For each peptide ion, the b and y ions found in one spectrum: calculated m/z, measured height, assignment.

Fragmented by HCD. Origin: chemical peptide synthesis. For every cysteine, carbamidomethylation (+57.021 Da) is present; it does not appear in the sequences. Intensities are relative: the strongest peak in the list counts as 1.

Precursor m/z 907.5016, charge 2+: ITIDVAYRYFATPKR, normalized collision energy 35
m/z=175.119 | h=0.73 | ann=y1
m/z=215.139 | h=0.22 | ann=b2
m/z=303.214 | h=0.01 | ann=y2
m/z=400.267 | h=0.15 | ann=y3
m/z=443.250 | h=0.16 | ann=b4
m/z=501.314 | h=0.06 | ann=y4
m/z=519.796 | h=0.02 | ann=y8^2+
m/z=542.318 | h=0.02 | ann=b5
m/z=572.352 | h=0.06 | ann=y5
m/z=601.327 | h=0.04 | ann=y9^2+
m/z=636.846 | h=0.07 | ann=y10^2+
m/z=686.380 | h=1.00 | ann=y11^2+
m/z=719.420 | h=0.07 | ann=y6
m/z=743.894 | h=0.05 | ann=y12^2+
m/z=800.436 | h=0.03 | ann=y13^2+
m/z=850.960 | h=0.04 | ann=y14^2+
m/z=882.483 | h=0.15 | ann=y7
m/z=932.520 | h=0.06 | ann=b8
m/z=1242.652 | h=0.03 | ann=b10
m/z=1313.689 | h=0.05 | ann=b11
m/z=1371.753 | h=0.02 | ann=y11
m/z=1414.737 | h=0.10 | ann=b12
m/z=1639.884 | h=0.18 | ann=b14

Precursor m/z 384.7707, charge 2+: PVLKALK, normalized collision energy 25
m/z=147.113 | h=0.46 | ann=y1
m/z=197.128 | h=0.43 | ann=b2
m/z=260.197 | h=0.33 | ann=y2
m/z=286.710 | h=0.01 | ann=y5^2+
m/z=310.213 | h=0.07 | ann=b3
m/z=311.718 | h=0.02 | ann=b6^2+
m/z=331.234 | h=0.13 | ann=y3
m/z=336.244 | h=0.04 | ann=y6^2+
m/z=438.307 | h=0.05 | ann=b4
m/z=459.329 | h=0.13 | ann=y4
m/z=509.345 | h=0.09 | ann=b5
m/z=572.413 | h=1.00 | ann=y5
m/z=622.429 | h=0.11 | ann=b6
m/z=671.481 | h=0.52 | ann=y6

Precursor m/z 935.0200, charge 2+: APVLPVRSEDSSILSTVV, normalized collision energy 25
m/z=169.097 | h=0.08 | ann=b2
m/z=217.155 | h=0.17 | ann=y2
m/z=268.166 | h=0.26 | ann=b3
m/z=318.202 | h=0.07 | ann=y3
m/z=381.250 | h=0.37 | ann=b4
m/z=405.234 | h=0.07 | ann=y4
m/z=518.318 | h=0.07 | ann=y5
m/z=576.306 | h=0.02 | ann=b11^2+
m/z=577.371 | h=0.02 | ann=b6
m/z=619.822 | h=0.36 | ann=b12^2+
m/z=676.364 | h=0.77 | ann=b13^2+
m/z=732.906 | h=1.00 | ann=b14^2+
m/z=776.422 | h=0.17 | ann=b15^2+
m/z=826.946 | h=0.09 | ann=b16^2+
m/z=876.481 | h=0.08 | ann=b17^2+
m/z=949.547 | h=0.05 | ann=b9
m/z=1064.573 | h=0.09 | ann=b10
m/z=1151.605 | h=0.06 | ann=b11
m/z=1238.638 | h=0.23 | ann=b12
m/z=1351.722 | h=0.50 | ann=b13
m/z=1391.738 | h=0.03 | ann=y13
m/z=1464.806 | h=0.35 | ann=b14
m/z=1488.790 | h=0.21 | ann=y14
m/z=1551.838 | h=0.09 | ann=b15
m/z=1601.875 | h=0.04 | ann=y15
m/z=1652.885 | h=0.06 | ann=b16